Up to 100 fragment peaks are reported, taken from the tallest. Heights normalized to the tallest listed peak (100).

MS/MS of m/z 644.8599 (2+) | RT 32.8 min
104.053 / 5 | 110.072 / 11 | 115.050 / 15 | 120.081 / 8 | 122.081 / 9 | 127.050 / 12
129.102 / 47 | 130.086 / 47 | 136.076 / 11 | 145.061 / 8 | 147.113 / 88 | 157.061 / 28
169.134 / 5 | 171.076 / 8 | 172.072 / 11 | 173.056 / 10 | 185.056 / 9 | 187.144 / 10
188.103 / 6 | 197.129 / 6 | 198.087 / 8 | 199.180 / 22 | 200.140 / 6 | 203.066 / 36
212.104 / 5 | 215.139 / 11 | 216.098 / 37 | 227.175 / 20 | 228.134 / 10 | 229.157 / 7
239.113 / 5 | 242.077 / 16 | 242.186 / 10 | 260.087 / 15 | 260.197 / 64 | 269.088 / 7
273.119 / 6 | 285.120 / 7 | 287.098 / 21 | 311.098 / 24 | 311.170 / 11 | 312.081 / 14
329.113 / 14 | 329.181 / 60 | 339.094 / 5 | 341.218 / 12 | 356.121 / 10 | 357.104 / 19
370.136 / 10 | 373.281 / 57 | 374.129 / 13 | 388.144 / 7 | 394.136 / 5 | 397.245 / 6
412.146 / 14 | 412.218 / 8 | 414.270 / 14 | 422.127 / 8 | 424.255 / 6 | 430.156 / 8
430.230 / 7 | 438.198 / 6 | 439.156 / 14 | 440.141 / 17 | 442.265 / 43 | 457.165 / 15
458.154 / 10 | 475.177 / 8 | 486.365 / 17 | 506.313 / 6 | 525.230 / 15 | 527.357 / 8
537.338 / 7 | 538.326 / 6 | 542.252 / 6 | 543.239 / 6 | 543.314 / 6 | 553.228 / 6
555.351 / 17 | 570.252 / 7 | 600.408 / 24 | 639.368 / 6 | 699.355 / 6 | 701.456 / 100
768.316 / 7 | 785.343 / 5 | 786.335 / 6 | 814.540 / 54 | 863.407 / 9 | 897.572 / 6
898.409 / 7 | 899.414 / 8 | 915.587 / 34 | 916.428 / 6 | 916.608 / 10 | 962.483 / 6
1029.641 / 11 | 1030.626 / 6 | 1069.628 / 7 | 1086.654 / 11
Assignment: SN[Deamidated]GNTLTNILLK
Assignment confidence: 98%
Bond coverage: 10 of 11; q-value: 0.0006
Labelled peaks:
- 129.102: y1-H2O
- 130.086: y1-NH3
- 145.061: internal N[Deamidated]G-CO
- 147.113: y1
- 172.072: internal GN
- 173.056: internal N[Deamidated]G
- 185.056: b2-H2O
- 187.144: internal TL-CO
- 188.103: internal NT-CO
- 197.129: internal TL-H2O
- 198.087: internal NT-H2O
- 199.180: internal IL-CO
- 200.140: internal NI-CO
- 203.066: b2
- 215.139: internal TL
- 216.098: internal NT
- 227.175: internal IL
- 228.134: internal NI
- 242.077: b3-H2O
- 242.186: y2-H2O
- 260.087: b3
- 260.197: y2
- 273.119: internal GNT
- 287.098: internal N[Deamidated]GN
- 311.170: internal NTL-H2O
- 329.181: internal NTL
- 341.218: internal NIL
- 356.121: b4-H2O
- 357.104: b4-NH3
- 373.281: y3
- 374.129: b4
- 388.144: internal N[Deamidated]GNT
- 430.230: internal NTLT
- 442.265: internal LTNI
- 457.165: b5-H2O
- 458.154: b5-NH3
- 475.177: b5
- 486.365: y4
- 506.313: y9-H2O(2+)
- 570.252: b6-H2O
- 600.408: y5
- 701.456: y6
- 785.343: b8-H2O
- 814.540: y7
- 897.572: y8-H2O
- 899.414: b9-NH3
- 915.587: y8
- 916.428: b9
- 1069.628: y10-NH3
- 1086.654: y10

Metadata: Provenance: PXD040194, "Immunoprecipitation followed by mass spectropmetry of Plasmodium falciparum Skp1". The origin of the sample is Plasmodium falciparum 3D7. Cleaved with trypsin. How were the spectra acquired? On Q Exactive HF, using HCD.